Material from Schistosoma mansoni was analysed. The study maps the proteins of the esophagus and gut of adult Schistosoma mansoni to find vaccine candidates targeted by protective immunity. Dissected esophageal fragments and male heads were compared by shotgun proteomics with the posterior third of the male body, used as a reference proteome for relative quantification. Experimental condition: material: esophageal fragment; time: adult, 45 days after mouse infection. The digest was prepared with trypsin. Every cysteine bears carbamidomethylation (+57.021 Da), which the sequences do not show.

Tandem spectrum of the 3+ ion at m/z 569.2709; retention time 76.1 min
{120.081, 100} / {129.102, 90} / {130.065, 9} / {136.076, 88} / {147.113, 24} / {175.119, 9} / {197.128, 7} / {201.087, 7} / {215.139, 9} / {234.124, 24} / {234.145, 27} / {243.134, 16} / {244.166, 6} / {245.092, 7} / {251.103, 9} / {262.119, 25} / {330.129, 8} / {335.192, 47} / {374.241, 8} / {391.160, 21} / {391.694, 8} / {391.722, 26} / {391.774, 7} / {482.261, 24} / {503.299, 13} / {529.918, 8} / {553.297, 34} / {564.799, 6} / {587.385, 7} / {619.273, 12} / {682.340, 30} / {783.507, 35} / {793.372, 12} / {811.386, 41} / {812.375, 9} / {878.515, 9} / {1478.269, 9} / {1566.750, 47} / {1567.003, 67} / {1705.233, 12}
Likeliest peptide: NFELDYLEEAFTSK [very high, 99%]
Calculated mass: 1704.7883 Da | Precursor error: +1.5 ppm | Share of listed intensity explained: 68% | Protein: dolichyl-diphosphooligosaccharide--protein glycotransferase (G4LZ93) | Location: 714-727 | Protein's organism: Schistosoma mansoni | Observed mass: 1704.791 Da
Labelled peaks:
- 120.081: imm(F)
- 129.102: y1-H2O
- 136.076: imm(Y)
- 147.113: y1
- 201.087: internal EA
- 215.139: internal EL-CO
- 234.124: a2
- 234.145: y2
- 243.134: internal EL
- 245.092: b2-NH3
- 262.119: b2
- 330.129: internal EEA
- 335.192: y3
- 391.160: b3
- 482.261: y4
- 553.297: y5
- 619.273: b5
- 682.340: y6
- 793.372: y7-H2O
- 811.386: y7